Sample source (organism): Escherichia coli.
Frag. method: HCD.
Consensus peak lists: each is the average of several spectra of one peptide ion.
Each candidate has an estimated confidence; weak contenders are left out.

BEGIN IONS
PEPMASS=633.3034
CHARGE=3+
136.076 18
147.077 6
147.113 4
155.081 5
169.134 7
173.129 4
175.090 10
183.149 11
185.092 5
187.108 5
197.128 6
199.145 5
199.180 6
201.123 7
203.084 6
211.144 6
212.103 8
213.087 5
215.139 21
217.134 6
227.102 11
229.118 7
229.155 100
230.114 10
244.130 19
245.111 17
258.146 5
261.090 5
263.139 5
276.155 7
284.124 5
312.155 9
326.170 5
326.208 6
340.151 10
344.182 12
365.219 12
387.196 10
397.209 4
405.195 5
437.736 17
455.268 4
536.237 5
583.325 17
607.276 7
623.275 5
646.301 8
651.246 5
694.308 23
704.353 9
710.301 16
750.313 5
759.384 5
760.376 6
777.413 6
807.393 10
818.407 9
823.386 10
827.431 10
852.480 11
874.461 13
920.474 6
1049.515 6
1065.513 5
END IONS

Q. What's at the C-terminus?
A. The residue is lysine (K).

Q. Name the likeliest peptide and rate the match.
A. AMSVM[Oxidation]DVVELISAMEEK - 85%; or AM[Oxidation]SVMDVVELISAMEEK - 10%

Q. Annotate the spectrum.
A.
ion	m/z
y1	147.113
a2	175.090
b2	203.084
y2-H2O	258.146
y2	276.155
y3	405.195
y5	607.276
b6	651.246
y6	694.308
b7	750.313
y7	807.393
y8	920.474
y9	1049.515

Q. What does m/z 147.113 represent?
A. That peak, m/z 147.113, is y1: the last residue (K), charge 1+.